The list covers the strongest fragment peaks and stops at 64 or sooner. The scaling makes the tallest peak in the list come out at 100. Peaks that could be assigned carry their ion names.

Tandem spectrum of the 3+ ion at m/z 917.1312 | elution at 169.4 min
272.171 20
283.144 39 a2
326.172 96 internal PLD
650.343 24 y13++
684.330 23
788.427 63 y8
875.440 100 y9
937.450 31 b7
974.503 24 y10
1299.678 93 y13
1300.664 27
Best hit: YFPETWIWDLVPLDVSGDGELAVK
Chance of being right: 60%
Runners-up: none

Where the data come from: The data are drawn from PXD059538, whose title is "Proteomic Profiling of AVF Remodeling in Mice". Organism: Mus musculus. Sample details: material: inferior vena cava tissue; time: postoperative day 7. Digestion enzyme: trypsin. Instrument of acquisition: Q Exactive HF.